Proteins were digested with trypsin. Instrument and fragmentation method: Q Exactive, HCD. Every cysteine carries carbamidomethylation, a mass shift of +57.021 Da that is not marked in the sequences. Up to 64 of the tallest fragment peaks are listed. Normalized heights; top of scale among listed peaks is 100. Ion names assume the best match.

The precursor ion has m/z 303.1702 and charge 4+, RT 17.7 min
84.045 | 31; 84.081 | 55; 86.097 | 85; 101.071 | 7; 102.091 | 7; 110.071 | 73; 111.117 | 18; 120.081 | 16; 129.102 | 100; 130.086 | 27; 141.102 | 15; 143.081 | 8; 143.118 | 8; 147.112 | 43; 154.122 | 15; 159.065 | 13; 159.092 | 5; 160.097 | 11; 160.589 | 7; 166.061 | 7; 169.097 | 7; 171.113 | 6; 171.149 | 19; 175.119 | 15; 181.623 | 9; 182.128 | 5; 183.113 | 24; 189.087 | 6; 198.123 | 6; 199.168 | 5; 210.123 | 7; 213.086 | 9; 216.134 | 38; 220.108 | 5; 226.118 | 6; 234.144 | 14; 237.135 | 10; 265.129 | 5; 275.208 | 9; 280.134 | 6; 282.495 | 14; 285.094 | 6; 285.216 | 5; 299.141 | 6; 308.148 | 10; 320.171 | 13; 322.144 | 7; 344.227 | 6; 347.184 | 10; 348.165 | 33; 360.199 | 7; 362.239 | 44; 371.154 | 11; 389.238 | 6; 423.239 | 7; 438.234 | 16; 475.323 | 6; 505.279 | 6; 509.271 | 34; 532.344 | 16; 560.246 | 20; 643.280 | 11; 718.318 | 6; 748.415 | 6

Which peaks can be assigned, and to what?
m/z 147.112: y1
m/z 275.208: y2
m/z 362.239: y3
m/z 181.623: y3^2
m/z 475.323: y4
m/z 532.344: y5
m/z 748.415: y7
m/z 423.239: y8^2
m/z 282.495: y8^3
m/z 129.102: y1-H2O
m/z 130.086: y1-NH3
m/z 344.227: y3-H2O
m/z 210.123: b2-H2O
m/z 347.184: b3-H2O
m/z 348.165: b3-NH3
m/z 560.246: b5-NH3
m/z 280.134: b5-H2O^2
m/z 718.318: b7-NH3
m/z 101.071: a1
m/z 143.118: internal-GI-CO
m/z 171.113: internal-GI
m/z 198.123: internal-SK-H2O
m/z 213.086: internal-PD
m/z 216.134: internal-SK
m/z 237.135: internal-VH
m/z 371.154: internal-PDTG
m/z 84.045: imm(Q-NH3)
m/z 84.081: imm(K-NH3)
m/z 86.097: imm(L/I)
m/z 110.071: imm(H)

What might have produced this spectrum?
QVHPDTGISKK
Probability: 0.99